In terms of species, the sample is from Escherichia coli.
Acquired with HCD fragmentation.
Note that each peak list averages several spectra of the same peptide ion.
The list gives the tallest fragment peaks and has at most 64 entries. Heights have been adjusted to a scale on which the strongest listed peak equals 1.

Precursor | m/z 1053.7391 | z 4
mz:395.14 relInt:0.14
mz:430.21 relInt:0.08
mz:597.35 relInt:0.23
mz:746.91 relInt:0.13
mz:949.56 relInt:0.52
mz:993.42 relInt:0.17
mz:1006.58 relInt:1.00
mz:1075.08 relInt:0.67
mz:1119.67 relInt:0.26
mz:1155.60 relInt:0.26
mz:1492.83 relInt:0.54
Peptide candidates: {"YHQFSGC(+57.02)IN(+0.98)C(+57.02)GLC(+57.02)YAAC(+57.02)PQFGLNPEFIGPAAITLAHR": 0.45, "YHQFSGC(+57.02)INC(+57.02)GLC(+57.02)YAAC(+57.02)PQFGLN(+0.98)PEFIGPAAITLAHR": 0.15}
Too few site-determining ions to place the modification firmly.
Ions assigned under the best match: y5 597.35; y9 949.56; y10 +G 1006.58; y11 +I 1119.67; y14 +PEF 1492.83; y14²⁺ 746.91; y20²⁺ 1075.08; b8 993.42; C(+57.02)YA internal 395.14; PQFG internal 430.21